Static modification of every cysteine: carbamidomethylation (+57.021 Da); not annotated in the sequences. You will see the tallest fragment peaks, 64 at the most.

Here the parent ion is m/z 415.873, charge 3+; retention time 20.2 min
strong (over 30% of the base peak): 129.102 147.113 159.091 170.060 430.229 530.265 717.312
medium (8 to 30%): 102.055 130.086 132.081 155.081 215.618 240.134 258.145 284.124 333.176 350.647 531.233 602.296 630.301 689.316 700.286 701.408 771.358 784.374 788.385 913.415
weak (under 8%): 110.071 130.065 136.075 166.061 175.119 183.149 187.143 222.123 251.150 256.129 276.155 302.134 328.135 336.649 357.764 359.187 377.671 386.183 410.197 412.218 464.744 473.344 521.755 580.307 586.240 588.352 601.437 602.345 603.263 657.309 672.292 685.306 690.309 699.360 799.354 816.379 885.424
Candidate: WMRENVPGEK (confidence 0.99)
Formula: C54H84N16O16S; Calculated monoisotopic mass: 1244.5972 Da; Matched intensity: 63%; Bond coverage: 8 of 9; Species: Homo sapiens; Precursor neutral mass: 1244.597 Da
Peaks accounted for:
m/z 102.055: imm. E
m/z 129.102: y1-H2O+
m/z 130.086: y1-NH3+
m/z 147.113: y1+
m/z 155.081: int(PG)
m/z 159.091: imm. W
m/z 215.618: y4++
m/z 258.145: y2-H2O+
m/z 276.155: y2+
m/z 284.124: int(PGE)
m/z 333.176: y3+
m/z 350.647: b5-NH3++
m/z 410.197: parent-NH3+++
m/z 412.218: y4-H2O+
m/z 430.229: y4+
m/z 464.744: y8++
m/z 521.755: y9-NH3++
m/z 530.265: y9++
m/z 531.233: int(MREN)
m/z 586.240: b4-NH3+
m/z 603.263: b4+
m/z 689.316: a5+
m/z 700.286: b5-NH3+
m/z 717.312: b5+
m/z 788.385: a6+
m/z 799.354: b6-NH3+
m/z 816.379: b6+

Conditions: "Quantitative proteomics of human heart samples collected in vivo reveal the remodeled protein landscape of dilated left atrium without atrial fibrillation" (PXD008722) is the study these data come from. The sample originates from Homo sapiens. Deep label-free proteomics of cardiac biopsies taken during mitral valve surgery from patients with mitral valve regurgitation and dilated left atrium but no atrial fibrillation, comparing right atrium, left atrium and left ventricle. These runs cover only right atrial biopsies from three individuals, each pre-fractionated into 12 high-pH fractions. The sample: material: right atrium biopsy; clinical group: mitral valve regurgitation; fraction: 3. Proteins were proteolysed with trypsin. Fragmentation was carried out by HCD, with Q Exactive as the instrument.